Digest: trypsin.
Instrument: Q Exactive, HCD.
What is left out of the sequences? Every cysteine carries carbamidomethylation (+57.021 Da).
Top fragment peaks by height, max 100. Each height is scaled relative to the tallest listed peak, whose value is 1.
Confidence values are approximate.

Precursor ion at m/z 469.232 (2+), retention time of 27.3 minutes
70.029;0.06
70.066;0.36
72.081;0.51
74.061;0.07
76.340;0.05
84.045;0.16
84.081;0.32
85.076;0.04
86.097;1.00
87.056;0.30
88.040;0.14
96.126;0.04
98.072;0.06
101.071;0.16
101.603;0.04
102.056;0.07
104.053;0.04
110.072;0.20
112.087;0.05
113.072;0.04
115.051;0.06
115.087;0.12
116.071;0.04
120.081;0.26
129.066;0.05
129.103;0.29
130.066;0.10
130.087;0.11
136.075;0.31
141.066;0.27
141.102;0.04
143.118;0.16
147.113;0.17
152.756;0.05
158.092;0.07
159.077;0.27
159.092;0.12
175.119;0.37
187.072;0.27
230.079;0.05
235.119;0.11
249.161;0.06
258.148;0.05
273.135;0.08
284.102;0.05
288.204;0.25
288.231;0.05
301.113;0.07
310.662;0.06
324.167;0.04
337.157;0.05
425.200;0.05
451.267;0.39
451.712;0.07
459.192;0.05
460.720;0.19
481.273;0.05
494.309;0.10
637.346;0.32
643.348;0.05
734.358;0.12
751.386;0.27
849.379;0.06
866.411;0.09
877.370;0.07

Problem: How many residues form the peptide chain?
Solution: Its length is 7 residues.

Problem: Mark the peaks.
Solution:
| m/z | ion |
|---|---|
| 175.119 | y1+ |
| 288.204 | y2+ |
| 451.267 | y3+ |
| 637.346 | y4+ |
| 751.386 | y5+ |
| 866.411 | y6+ |
| 187.072 | b2+ |
| 301.113 | b3+ |
| 158.092 | y1-NH3+ |
| 310.662 | y4-NH3++ |
| 734.358 | y5-NH3+ |
| 849.379 | y6-NH3+ |
| 425.200 | y6-NH3++ |
| 159.077 | a2+ |
| 460.720 | precursor-NH3++ |
| 230.079 | int. DN |
| 86.097 | immonium L/I |
| 87.056 | immonium N |
| 88.040 | immonium D |
| 112.087 | immonium R-NH3 |
| 136.075 | immonium Y |
| 159.092 | immonium W |

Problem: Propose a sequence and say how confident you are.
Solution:
- ADNWYLR (prob. 99%)

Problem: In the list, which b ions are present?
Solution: b2 and b3.

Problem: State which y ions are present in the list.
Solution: y1, y2, y3, y4, y5 and y6.